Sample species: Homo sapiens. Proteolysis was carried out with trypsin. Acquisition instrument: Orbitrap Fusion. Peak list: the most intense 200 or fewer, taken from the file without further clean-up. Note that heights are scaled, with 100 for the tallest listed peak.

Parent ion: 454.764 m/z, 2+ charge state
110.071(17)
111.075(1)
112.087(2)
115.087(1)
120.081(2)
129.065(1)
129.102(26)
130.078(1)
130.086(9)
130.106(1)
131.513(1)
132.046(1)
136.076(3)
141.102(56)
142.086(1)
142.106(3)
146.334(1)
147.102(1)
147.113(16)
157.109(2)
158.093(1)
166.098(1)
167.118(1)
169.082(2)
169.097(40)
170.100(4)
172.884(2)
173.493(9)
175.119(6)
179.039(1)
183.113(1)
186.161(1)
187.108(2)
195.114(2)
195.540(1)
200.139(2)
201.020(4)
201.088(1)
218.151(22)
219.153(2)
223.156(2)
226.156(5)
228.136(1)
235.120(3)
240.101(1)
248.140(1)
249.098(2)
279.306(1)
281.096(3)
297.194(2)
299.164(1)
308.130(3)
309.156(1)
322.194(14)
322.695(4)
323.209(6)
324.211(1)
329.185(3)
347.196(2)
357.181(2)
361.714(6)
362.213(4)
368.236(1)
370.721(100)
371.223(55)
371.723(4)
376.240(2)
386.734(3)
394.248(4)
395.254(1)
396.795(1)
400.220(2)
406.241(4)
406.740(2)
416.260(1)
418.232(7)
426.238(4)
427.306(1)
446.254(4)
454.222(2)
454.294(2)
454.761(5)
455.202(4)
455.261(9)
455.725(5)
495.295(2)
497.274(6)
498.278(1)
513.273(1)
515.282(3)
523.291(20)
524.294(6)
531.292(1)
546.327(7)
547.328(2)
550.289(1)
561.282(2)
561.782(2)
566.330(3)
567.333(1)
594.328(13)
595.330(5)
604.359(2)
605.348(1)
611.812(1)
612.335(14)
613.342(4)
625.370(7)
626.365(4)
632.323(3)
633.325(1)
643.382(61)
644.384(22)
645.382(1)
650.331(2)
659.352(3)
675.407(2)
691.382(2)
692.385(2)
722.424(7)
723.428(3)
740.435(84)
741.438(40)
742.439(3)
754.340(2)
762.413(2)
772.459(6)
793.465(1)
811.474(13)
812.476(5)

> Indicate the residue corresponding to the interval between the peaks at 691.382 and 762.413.
The observed gap, 71.031, agrees with the residue mass of alanine (A), 71.037.

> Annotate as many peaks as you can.
* 370.72 = y7++
* 740.44 = y7
* 643.38 = y6
* 141.10 = a2
* 371.22 = y7++ M+1
* 169.10 = b2
* 741.44 = y7 M+1
* 129.10 = y1-H2O
* 644.38 = y6 M+1
* 218.15 = y2
* 523.29 = PPKAE internal
* 147.11 = y1
* 322.19 = y6++
* 594.33 = PPKAEA internal
* 811.47 = y8
* 130.09 = y1-NH3
* 722.42 = y7-H2O
* 546.33 = y5
* 418.23 = y4
* 625.37 = y6-H2O
* 323.21 = PPK internal
* 361.71 = y7-H2O++
* 497.27 = PKAEA internal
* 524.29 = PPKAE internal M+1
* 595.33 = PPKAEA internal M+1
* 812.48 = y8 M+1
* 226.16 = PK internal
* 322.70 = y6++ M+1
* 446.25 = parent-NH3++
* 362.21 = y7-H2O++ M+1
* 371.72 = y7++ M+2
* 394.25 = APPK internal
* 170.10 = b2 M+1
* 426.24 = PKAE internal
* 406.24 = y8++
* 329.19 = y3-H2O
* 742.44 = y7 M+2
* 142.11 = a2 M+1
* 723.43 = y7-H2O M+1
* 691.38 = b7
* 347.20 = y3
* 406.74 = y8++ M+1
* 195.11 = PP internal
* 547.33 = y5 M+1
* 200.14 = y2-H2O
* 762.41 = b8
* 297.19 = PKA internal
* 400.22 = y4-H2O
* 692.39 = b7 M+1
* 219.15 = y2 M+1
* 793.47 = y8-H2O
* 498.28 = PKAEA internal M+1
* 645.38 = y6 M+2
* 324.21 = PPK internal M+1
* 201.09 = AE internal
* 248.14 = b3-H2O
* 395.25 = APPK internal M+1
* 130.11 = y1-H2O M+1
* 167.12 = PP-CO internal

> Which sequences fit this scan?
PAPPKAEAK [99%]

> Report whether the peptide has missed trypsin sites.
1; cleavage was missed after K5.